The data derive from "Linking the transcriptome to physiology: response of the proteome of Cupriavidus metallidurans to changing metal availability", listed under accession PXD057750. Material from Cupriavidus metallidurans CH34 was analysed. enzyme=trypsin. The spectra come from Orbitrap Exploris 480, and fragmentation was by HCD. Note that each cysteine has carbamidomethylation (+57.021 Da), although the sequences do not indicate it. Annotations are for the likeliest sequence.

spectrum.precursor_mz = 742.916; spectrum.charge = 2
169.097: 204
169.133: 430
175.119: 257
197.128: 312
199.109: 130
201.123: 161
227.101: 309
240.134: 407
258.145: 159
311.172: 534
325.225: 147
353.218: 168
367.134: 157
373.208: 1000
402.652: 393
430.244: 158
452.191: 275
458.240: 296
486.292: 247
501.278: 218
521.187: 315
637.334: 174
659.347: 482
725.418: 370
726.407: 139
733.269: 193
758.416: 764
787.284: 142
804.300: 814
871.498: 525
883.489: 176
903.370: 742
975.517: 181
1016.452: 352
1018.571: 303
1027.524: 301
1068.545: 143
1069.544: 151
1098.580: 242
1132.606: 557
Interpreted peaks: 175.119 (y1 +R), 501.278 (y5), 659.347 (y7 +GT), 758.416 (y8 +V), 871.498 (y9 +I), 1018.571 (y10 +F), 1132.606 (y11 +N), 353.218 (b4), 325.225 (a4), 240.134 (internal VGT-H2O), 258.145 (internal VGT), 311.172 (internal PVN), 458.240 (internal PVNF)
Assignment: GVPVNFIVGTPGATR, 99%
Formula: C67H109N19O19; Share of listed intensity explained: 37%; Protein: Flagellar brake protein YcgR (ycgR, Q1LAQ0); Protein's organism: Cupriavidus metallidurans; Observed mass: 1483.817 Da
Likely co-fragmented peptide: M(ox)MGANPDAVLIAGSGTPAALPEK, charge 3, m/z 743.04; its peaks: 373.208 (y3), 486.292 (y4), 521.187 (b5), 725.418 (y7), 733.269 (b7), 804.300 (b8), 883.489 (y9), 903.370 (b9), 1016.452 (b10), 1098.580 (y12)